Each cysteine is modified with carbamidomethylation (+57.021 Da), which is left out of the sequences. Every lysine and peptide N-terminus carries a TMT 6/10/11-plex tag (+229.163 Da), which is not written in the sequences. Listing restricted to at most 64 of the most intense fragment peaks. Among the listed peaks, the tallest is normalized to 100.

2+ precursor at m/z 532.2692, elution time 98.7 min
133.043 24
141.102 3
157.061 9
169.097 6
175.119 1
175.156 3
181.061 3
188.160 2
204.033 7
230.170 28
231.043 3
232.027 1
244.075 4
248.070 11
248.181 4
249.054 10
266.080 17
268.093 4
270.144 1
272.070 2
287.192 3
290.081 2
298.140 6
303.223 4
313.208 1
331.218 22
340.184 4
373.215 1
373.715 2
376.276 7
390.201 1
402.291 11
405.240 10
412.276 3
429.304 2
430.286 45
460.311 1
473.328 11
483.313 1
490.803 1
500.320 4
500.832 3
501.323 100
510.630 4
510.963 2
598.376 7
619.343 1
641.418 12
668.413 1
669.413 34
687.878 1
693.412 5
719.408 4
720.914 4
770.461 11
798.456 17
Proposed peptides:
#1 TVAPAECS	0.98
Calculated mass: 1062.5219 Da | Bonds covered: 6 of 7 | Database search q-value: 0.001 | Stretches of unproven order: C7-S8
Peak assignments:
501.323: b3
430.286: b2
669.413: b5
230.170: whole tag
133.043: immonium C(cam)
331.218: b1
266.080: y2
798.456: b6
641.418: a5
402.291: a2
473.328: a3
770.461: a6
248.070: y2-H2O
598.376: b4
298.140: int(PAE)
169.097: int(AP)
303.223: a1
412.276: b2-H2O
141.102: int(AP-CO)
272.070: int(EC-H2O)
290.081: int(EC)
483.313: b3-H2O

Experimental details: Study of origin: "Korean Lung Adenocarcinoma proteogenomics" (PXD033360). The origin of the sample is Homo sapiens. Sample details: material: lung tissue; clinical group: never-smoker lung adenocarcinoma without EGFR or ALK alteration; extract: tryptic peptides, high-pH reversed-phase fraction, global proteome; fraction: 21. The sample was digested using trypsin. Fragment spectra were generated by HCD and measured on Q Exactive.